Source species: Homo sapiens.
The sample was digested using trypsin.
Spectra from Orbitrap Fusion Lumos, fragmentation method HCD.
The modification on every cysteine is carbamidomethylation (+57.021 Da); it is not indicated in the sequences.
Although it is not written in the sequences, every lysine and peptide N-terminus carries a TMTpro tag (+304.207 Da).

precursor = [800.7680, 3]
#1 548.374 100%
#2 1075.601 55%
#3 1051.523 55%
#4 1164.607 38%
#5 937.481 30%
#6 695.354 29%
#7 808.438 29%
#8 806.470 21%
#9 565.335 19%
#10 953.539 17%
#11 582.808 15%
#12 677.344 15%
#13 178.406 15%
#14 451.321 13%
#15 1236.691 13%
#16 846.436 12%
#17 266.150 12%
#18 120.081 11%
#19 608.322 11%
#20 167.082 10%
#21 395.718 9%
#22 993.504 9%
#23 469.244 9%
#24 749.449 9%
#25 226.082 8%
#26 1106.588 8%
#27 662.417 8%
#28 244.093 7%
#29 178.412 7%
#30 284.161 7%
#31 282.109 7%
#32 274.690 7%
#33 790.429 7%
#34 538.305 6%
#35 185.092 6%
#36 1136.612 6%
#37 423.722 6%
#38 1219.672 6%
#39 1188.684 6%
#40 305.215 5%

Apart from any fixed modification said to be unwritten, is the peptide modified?
No.

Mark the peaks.
- y1, 451.321
- y2, 548.374
- y2^2, 274.690
- y3, 662.417
- y4, 749.449
- y5, 806.470
- y6, 953.539
- y9, 1236.691
- b3, 608.322
- b4, 695.354
- b5, 808.438
- b6, 937.481
- b7, 1051.523
- b8, 1164.607
- y9-17, 1219.672
- b4-18, 677.344
- b5-18, 790.429
- a8, 1136.612
- internal PS-18, 167.082
- internal PS, 185.092
- internal EN-18, 226.082
- internal EN, 244.093
- internal PSV-18, 266.150
- internal PSV, 284.161
- imm. F, 120.081
- intact tag, 305.215

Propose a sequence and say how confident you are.
#1 SSESIENLPSVFGSNPK - 0.99

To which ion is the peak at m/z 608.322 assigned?
For m/z 608.322, the assignment is b3: the first 3 residues (SSE), charge 1+.

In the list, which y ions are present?
y1, y2, y3, y4, y5, y6 and y9.

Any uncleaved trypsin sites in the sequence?
There are none.